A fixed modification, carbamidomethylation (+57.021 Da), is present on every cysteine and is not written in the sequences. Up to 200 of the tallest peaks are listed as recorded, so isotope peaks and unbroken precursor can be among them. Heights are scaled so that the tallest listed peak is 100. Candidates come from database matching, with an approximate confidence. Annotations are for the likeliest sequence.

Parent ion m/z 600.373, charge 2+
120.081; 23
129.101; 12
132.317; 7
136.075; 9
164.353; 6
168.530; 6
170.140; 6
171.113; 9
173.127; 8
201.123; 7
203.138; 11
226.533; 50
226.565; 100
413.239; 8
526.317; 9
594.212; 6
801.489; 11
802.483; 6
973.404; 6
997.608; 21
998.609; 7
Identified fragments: y_2 at 203.138, b_2 at 171.113, b_4 at 413.239, b_5 at 526.317, b_7 at 801.489, b_9 at 997.608, F immonium at 120.081, b_9 isotope at 998.609
Likeliest peptide: LGIEIKFPVIA
Match probability: 0.99
Elemental formula: C59H98N12O14
Explained intensity: 30%
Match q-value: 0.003
Precursor neutral mass: 1198.731 Da
Stretches of unproven order: L1-G2, I3-E4, K6-F7, P8-V9, I10-A11

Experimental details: Source organism: Fervidobacterium changbaicum. The sample: strain: CBS-1; genome: CP026721. The sample was digested using trypsin. The spectra were recorded on Orbitrap Exploris 480.